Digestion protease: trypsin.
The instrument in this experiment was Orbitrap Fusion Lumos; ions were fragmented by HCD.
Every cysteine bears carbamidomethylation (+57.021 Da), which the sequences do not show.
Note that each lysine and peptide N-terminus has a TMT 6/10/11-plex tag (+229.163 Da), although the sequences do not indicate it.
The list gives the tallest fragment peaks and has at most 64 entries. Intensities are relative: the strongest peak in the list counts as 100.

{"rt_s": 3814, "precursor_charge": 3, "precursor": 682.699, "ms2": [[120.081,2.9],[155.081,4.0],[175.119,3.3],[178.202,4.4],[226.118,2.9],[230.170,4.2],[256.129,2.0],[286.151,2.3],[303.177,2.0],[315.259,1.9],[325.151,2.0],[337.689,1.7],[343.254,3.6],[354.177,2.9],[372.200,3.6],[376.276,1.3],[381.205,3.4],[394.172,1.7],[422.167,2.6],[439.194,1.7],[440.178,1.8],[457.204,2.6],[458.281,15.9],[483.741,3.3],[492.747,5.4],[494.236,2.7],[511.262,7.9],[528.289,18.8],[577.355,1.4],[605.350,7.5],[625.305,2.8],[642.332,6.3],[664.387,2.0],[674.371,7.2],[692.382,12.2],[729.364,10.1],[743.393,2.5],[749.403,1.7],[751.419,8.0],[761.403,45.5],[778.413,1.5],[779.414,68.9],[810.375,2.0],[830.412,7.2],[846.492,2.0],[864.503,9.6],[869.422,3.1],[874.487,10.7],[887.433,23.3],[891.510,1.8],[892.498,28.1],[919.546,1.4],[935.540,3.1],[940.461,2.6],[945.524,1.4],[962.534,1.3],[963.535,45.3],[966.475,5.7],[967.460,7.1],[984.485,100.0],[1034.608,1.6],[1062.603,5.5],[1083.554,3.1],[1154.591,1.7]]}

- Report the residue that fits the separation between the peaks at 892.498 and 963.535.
  Difference 71.037, in line with alanine (A) (residue mass 71.037).

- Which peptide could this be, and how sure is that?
  IDFSSIAVPGTSNPQQR (99%)

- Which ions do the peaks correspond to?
  - 120.081: immonium F
- 155.081: int. PG
- 175.119: y1
- 226.118: int. PQ
- 230.170: whole tag
- 256.129: int. PGT
- 286.151: y2-NH3
- 303.177: y2
- 315.259: a1
- 343.254: b1
- 354.177: int. PQQ
- 457.204: int. PGTSN
- 458.281: b2
- 483.741: y9-H2O^2+
- 492.747: y9^2+
- 511.262: y4-NH3
- 528.289: y4
- 577.355: a3
- 605.350: b3
- 625.305: y5-NH3
- 642.332: y5
- 664.387: a4
- 674.371: b4-H2O
- 692.382: b4
- 729.364: y6
- 751.419: a5
- 761.403: b5-H2O
- 779.414: b5
- 830.412: y7
- 864.503: a6
- 869.422: y8-H2O
- 874.487: b6-H2O
- 887.433: y8
- 892.498: b6
- 935.540: a7
- 945.524: b7-H2O
- 963.535: b7
- 966.475: y9-H2O
- 967.460: y9-NH3
- 984.485: y9
- 1034.608: a8
- 1062.603: b8
- 1083.554: y10
- 1154.591: y11

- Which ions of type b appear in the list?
  b1, b2, b3, b4, b5, b6, b7 and b8.